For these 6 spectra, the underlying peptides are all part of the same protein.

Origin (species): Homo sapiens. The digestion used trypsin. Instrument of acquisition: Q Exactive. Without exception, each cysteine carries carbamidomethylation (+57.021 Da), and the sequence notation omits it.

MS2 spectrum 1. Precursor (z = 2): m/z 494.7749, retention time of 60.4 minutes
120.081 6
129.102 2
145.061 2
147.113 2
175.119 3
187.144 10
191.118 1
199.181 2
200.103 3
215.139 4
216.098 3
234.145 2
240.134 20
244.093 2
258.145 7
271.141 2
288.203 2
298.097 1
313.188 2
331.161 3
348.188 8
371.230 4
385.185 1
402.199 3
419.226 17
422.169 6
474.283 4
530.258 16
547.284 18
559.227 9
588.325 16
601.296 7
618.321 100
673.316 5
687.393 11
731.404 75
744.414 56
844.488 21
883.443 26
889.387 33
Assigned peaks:
147.113  y1
234.145  y2
348.188  y3
419.226  y4
547.284  y5
618.321  y6
731.404  y7
844.488  y8
145.061  b1
258.145  b2
371.230  b3
129.102  y1-H2O
331.161  y3-NH3
402.199  y4-NH3
530.258  y5-NH3
601.296  y6-NH3
240.134  b2-H2O
200.103  int(AQ)
271.141  int(AQA)
313.188  int(LAQ)
385.185  int(AQAN)
Sequence: [Carbamyl]-TLLAQANSK
Confidence: high, 90%

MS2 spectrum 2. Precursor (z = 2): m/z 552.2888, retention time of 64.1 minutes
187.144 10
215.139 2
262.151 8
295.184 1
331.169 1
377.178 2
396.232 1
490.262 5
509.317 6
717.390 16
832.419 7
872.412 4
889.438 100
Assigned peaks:
262.151  y2
377.178  y3
490.262  y4
717.390  y6
832.419  y7
889.438  y8
215.139  b2
872.412  y8-NH3
187.144  a2
Sequence: TLGDNLLDSR
Confidence: very high, 99%

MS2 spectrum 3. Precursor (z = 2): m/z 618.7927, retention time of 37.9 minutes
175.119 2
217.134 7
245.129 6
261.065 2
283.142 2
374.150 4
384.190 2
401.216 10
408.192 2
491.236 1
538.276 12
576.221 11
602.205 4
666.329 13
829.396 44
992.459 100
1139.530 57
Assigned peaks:
175.119  y1
401.216  y3
538.276  y4
666.329  y5
829.396  y6
992.459  y7
1139.530  y8
245.129  b2
408.192  b3
384.190  y3-NH3
217.134  a2
Sequence: PFYYQHPER
Confidence: very high, 99%

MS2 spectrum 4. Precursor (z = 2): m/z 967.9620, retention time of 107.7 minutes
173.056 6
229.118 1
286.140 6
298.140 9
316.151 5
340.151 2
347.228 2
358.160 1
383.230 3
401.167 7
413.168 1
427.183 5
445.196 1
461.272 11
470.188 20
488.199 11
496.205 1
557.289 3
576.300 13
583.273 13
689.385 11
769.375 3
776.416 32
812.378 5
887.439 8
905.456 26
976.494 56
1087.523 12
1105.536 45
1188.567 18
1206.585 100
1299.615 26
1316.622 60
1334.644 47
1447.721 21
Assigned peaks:
347.228  y3
461.272  y4
576.300  y5
689.385  y6
776.416  y7
905.456  y8
976.494  y9
1105.536  y10
1206.585  y11
1334.644  y12
1447.721  y13
173.056  b1
286.140  b2
401.167  b3
488.199  b4
887.439  y8-H2O
1087.523  y10-H2O
1188.567  y11-H2O
1316.622  y12-H2O
470.188  b4-H2O
583.273  b5-H2O
812.378  b7-H2O
229.118  int(LD)
298.140  int(LDS-H2O)
316.151  int(LDS)
445.196  int(ESLD)
Sequence: [Carbamyl]-ELDSLQTEAESLDNTVK
Confidence: high, 90%

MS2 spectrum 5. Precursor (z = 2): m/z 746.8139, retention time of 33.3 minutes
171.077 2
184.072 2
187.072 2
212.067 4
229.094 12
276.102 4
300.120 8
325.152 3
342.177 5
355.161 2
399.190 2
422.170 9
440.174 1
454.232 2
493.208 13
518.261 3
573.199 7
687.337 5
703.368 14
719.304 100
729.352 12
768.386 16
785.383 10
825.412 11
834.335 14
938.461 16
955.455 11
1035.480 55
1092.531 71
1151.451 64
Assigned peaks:
422.170  y3
493.208  y4
719.304  y6
834.335  y7
1151.451  y10
229.094  b2
342.177  b3
212.067  b2-NH3
325.152  b3-NH3
440.174  b4-NH3
573.199  int(PEACD)
Sequence: NNIDTTDPEACDK
Confidence: very high, 99%

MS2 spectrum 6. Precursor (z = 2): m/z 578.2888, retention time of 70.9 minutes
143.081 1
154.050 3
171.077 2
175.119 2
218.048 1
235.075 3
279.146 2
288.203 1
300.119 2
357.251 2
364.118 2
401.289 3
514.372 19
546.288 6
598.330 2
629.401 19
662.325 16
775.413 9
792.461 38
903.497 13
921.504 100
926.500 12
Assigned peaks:
175.119  y1
288.203  y2
401.289  y3
514.372  y4
629.401  y5
792.461  y6
921.504  y7
235.075  b2
364.118  b3
903.497  y7-H2O
171.077  b2-CH4SO
300.119  b3-CH4SO
546.288  precursor-CH4SO²⁺
Sequence: SM[Oxidation]EYDILIR
Confidence: very high, 99%

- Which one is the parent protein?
  Laminin subunit beta-1 (LAMB1, P07942).